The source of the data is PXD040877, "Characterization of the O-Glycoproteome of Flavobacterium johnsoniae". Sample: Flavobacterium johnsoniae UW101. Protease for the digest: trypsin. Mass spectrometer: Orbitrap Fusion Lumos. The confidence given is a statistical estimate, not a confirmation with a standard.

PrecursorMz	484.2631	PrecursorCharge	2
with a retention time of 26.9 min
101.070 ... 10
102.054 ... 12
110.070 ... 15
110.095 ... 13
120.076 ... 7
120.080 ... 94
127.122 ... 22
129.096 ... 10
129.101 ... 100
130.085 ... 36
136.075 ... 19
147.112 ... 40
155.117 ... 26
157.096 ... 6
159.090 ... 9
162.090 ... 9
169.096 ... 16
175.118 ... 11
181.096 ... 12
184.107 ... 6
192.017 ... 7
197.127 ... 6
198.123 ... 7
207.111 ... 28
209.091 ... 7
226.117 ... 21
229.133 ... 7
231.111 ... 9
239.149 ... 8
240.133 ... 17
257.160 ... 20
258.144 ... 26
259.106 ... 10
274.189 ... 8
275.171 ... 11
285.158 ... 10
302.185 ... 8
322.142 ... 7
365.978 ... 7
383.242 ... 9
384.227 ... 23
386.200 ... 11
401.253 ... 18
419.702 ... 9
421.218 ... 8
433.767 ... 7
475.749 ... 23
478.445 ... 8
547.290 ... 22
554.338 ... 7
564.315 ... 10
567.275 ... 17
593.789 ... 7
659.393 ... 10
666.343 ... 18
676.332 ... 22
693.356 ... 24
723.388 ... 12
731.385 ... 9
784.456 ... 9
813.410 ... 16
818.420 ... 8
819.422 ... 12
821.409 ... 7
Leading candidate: [+26.0157]-KFVYEQK
Posterior probability: 90%
Modifications: an acetaldehyde adduct on the N-terminus | Monoisotopic mass: 966.5175 Da | Explained intensity: 65% | Backbone bonds with an ion: 6 of 6 | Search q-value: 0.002 | From protein: Translation initiation factor IF-3 (Fjoh_0025, A5FP02) | Position in protein: 22-28 | Measured neutral mass: 966.512 Da
Identified fragments:
101.070 ... 10 [imm. Q]
102.054 ... 12 [imm. E]
110.070 ... 15 [?]
110.095 ... 13 [?]
120.076 ... 7 [?]
120.080 ... 94 [imm. F]
127.122 ... 22 [a1]
129.096 ... 10 [?]
129.101 ... 100 [y1-H2O]
130.085 ... 36 [y1-NH3]
136.075 ... 19 [imm. Y]
147.112 ... 40 [y1]
155.117 ... 26 [b1]
157.096 ... 6 [?]
159.090 ... 9 [?]
162.090 ... 9 [?]
169.096 ... 16 [?]
175.118 ... 11 [?]
181.096 ... 12 [?]
184.107 ... 6 [?]
192.017 ... 7 [?]
197.127 ... 6 [?]
198.123 ... 7 [?]
207.111 ... 28 [?]
209.091 ... 7 [?]
226.117 ... 21 [?]
229.133 ... 7 [?]
231.111 ... 9 [?]
239.149 ... 8 [?]
240.133 ... 17 [?]
257.160 ... 20 [y2-H2O]
258.144 ... 26 [y2-NH3]
259.106 ... 10 [?]
274.189 ... 8 [a2]
275.171 ... 11 [y2]
285.158 ... 10 [b2-NH3]
302.185 ... 8 [b2]
322.142 ... 7 [?]
365.978 ... 7 [?]
383.242 ... 9 [b3-H2O]
384.227 ... 23 [b3-NH3]
386.200 ... 11 [y3-H2O]
401.253 ... 18 [b3]
419.702 ... 9 [?]
421.218 ... 8 [?]
433.767 ... 7 [?]
475.749 ... 23 [parent-NH3^2]
478.445 ... 8 [?]
547.290 ... 22 [b4-NH3]
554.338 ... 7 [?]
564.315 ... 10 [b4]
567.275 ... 17 [y4]
593.789 ... 7 [?]
659.393 ... 10 [?]
666.343 ... 18 [y5]
676.332 ... 22 [b5-NH3]
693.356 ... 24 [b5]
723.388 ... 12 [?]
731.385 ... 9 [?]
784.456 ... 9 [?]
813.410 ... 16 [y6]
818.420 ... 8 [?]
819.422 ... 12 [?]
821.409 ... 7 [b6]